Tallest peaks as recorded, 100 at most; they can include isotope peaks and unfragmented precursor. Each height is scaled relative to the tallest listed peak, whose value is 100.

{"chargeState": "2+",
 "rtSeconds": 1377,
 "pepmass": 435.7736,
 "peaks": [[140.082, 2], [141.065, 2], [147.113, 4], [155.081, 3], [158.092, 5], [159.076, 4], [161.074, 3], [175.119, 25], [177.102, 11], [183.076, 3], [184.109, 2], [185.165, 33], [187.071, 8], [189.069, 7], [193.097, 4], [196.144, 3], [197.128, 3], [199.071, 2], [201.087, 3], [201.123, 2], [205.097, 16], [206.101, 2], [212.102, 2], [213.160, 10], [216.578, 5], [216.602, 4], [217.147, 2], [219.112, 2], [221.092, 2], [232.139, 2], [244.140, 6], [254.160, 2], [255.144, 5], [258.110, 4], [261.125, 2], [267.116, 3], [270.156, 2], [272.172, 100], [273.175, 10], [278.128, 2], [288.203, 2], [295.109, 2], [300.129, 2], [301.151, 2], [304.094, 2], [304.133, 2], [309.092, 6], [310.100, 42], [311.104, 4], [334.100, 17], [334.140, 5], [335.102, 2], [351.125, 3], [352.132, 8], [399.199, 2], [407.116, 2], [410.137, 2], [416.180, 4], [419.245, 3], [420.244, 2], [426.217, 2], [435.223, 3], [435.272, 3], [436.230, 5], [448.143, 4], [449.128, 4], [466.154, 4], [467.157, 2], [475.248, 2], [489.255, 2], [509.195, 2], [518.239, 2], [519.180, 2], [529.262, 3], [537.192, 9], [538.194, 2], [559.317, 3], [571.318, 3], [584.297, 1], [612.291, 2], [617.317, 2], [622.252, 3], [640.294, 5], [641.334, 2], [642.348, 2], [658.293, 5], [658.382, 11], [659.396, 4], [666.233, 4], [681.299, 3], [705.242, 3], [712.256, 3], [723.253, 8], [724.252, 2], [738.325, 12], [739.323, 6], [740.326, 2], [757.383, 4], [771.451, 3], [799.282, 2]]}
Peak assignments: 147.113 y(1) +K, 559.317 y(5), 658.382 y(6) +V, 213.160 b(2) +VI, 185.165 a(2)
Likeliest peptide: VIVNNALK [85%]
Modified residues: none
Calculated monoisotopic mass: 869.5335 Da
Share of listed intensity explained: 11%
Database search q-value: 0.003
Organism: Bos taurus
Measured neutral mass: 869.533 Da
Another precursor seems to contribute: MGYMDPR (2+), giving 175.119 y(1), 189.069 b(2), 272.172 y(2), 352.132 b(3), 518.239 y(4), 681.299 y(5), 738.325 y(6)

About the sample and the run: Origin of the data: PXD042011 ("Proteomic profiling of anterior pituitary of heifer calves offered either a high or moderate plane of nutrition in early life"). Organism(s): Bos taurus. Enzymatic digestion was performed using trypsin. Fragmentation was carried out by HCD, with Q Exactive HF as the instrument.